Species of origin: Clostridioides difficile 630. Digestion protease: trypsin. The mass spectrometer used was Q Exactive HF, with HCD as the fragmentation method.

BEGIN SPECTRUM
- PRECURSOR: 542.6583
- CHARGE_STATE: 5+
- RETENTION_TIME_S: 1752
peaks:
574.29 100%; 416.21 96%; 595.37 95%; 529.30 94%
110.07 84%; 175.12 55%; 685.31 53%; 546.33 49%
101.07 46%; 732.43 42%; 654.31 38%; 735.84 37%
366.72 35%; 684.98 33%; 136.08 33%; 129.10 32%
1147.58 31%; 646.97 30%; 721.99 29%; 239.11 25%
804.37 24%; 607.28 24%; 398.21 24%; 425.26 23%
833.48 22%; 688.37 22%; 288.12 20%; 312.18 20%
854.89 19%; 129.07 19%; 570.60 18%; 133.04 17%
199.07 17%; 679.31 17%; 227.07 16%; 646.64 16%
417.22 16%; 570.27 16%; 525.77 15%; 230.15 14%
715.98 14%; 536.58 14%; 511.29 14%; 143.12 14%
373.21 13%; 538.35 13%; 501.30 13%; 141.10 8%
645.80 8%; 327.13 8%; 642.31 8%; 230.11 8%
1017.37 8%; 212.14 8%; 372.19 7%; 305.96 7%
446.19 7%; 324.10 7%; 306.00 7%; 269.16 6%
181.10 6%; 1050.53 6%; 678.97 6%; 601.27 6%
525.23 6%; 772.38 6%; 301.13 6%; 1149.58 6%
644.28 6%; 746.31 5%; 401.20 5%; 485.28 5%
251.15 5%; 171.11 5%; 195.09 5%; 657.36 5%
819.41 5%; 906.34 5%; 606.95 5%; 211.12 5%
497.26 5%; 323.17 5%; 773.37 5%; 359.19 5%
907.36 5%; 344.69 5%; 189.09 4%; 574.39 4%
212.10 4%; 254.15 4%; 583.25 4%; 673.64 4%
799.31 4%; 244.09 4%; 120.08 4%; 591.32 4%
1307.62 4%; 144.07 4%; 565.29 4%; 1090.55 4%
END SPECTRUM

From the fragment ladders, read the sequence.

The precursor has m/z 542.6583 and charge 5+, which gives a neutral mass of 2708.255 Da.

y series | from C-terminus | start H2O + H+ (19.018):
y1 175.12: +156.10 = R
y2 312.18: +137.06 = H
y3 425.26: +113.08 = L/I
y4 538.35: +113.09 = L/I
y5 595.37: +57.02 = G
y6 732.43: +137.06 = H
y7 833.48: +101.05 = T
y9 1050.53: +217.05 = a mass that would fit C(+57.02) + G
y10 1147.58: +97.05 = P
y11 1307.62: +160.04 = C(+57.02)
Subtract the last y ion from the whole peptide (MH+): 1401.64 = a stretch that the mass alone does not identify

In the b series, reading runs from the N-terminus and begins at a proton (1.007):
b2 230.15: +229.14 = a mass that would fit K + T
b3 359.19: +129.04 = E
b4 416.21: +57.02 = G
b5 529.30: +113.09 = L/I
b6 657.36: +128.06 = Q
b7 772.38: +115.02 = D

Between the cleavages of b 772.38 and y 1307.62, by the precursor mass: 630.27 = a stretch that the mass alone does not identify

Result: <gap 229.14>EGLQD<gap 630.27>C[+57.0215]P<gap 217.05>THGLLHR, incomplete where a mass is shown. L is written for L/I.

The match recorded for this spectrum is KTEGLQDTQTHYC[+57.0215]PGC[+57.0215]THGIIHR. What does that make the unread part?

229.14 Da is KT, whose residues add up to 229.143.
630.27 Da is TQTHY, whose residues add up to 630.276.
217.05 Da is GC[+57.0215], whose residues add up to 217.052.
Calculated mass 2708.255 Da; observed 2708.255 Da.

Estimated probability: 0.99
Matched peaks:
- 101.07: imm. Q
- 110.07: imm. H
- 133.04: imm. C(cam)
- 136.08: imm. Y
- 143.12: int GL-CO
- 171.11: int GL
- 175.12: y1
- 195.09: int HG
- 211.12: int TH-CO
- 212.10: int TQ-H2O
- 212.14: b2-H2O
- 230.11: int TQ
- 230.15: b2
- 239.11: int TH
- 244.09: int QD
- 288.12: int TEG
- 301.13: int HY
- 312.18: y2
- 324.10: int YC[+57.0215]
- 359.19: b3
- 366.72: y6++
- 398.21: b4-H2O
- 401.20: int TEGL
- 416.21: b4
- 425.26: y3
- 446.19: int DTQT
- 497.26: y8++
- 501.30: a5
- 511.29: b5-H2O
- 525.77: y9++
- 529.30: b5
- 536.58: y13+++
- 538.35: y4
- 565.29: y10-H2O++
- 570.27: y14+++
- 570.60: y14+++ iso1
- 574.29: y10++
- 595.37: y5
- 645.80: y11-NH3++
- 646.64: y16+++
- 646.97: y16+++ iso1
- 654.31: y11++
- 657.36: b6
- 684.98: y17+++
- 685.31: y17+++ iso1
- 732.43: y6
- 735.84: y12++
- 772.38: b7
- 804.37: y13++
- 833.48: y7
- 854.89: y14++
- 1050.53: y9
- 1147.58: y10
- 1307.62: y11